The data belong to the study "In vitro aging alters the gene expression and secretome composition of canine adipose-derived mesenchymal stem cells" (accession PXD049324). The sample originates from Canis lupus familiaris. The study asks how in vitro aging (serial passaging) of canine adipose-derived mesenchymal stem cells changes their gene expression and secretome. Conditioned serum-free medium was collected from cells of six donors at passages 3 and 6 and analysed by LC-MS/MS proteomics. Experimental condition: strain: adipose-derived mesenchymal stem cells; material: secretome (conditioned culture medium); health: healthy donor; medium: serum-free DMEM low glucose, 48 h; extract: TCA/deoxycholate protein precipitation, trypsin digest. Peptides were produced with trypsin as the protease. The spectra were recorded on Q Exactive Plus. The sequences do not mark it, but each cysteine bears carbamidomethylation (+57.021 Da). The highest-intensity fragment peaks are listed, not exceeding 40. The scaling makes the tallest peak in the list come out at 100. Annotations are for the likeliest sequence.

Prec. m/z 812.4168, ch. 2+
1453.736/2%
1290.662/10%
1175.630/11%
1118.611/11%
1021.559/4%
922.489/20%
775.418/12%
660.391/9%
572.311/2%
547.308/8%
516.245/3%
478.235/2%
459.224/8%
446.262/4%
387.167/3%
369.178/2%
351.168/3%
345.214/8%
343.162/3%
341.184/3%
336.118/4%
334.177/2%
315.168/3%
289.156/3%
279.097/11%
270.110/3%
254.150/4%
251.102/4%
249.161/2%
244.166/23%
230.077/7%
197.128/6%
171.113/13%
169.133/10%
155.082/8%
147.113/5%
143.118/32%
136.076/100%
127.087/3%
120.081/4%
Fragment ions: 120.081 [Imm-F]; 127.087 [int(GP-CO)]; 136.076 [Imm-Y]; 143.118 [a2]; 147.113 [y1]; 155.082 [int(GP)]; 169.133 [int(PV-CO)]; 171.113 [b2]; 197.128 [int(PV)]; 244.166 [y2]; 251.102 [int(YD-CO)]; 254.150 [int(GPV)]; 270.110 [int(DGP)]; 279.097 [int(YD)]; 334.177 [b3]; 336.118 [int(YDG)]; 345.214 [y3]; 369.178 [int(DGPV)]; 446.262 [y4]; 459.224 [int(PVFD)]; 547.308 [y5]; 572.311 [int(PVFDL)]; 660.391 [y6]; 775.418 [y7]; 922.489 [y8]; 1021.559 [y9]; 1118.611 [y10]; 1175.630 [y11]; 1290.662 [y12]; 1453.736 [y13]
Top candidate: GLYDGPVFDLTTTPK 0.99
Mods: none; Chemical formula: C75H114N16O24; Monoisotopic mass: 1622.8192 Da; Precursor error: -0.1 ppm; Intensity explained: 91%; Backbone bonds with an ion: 13 of 14; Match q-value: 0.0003; Neutral mass: 1622.819 Da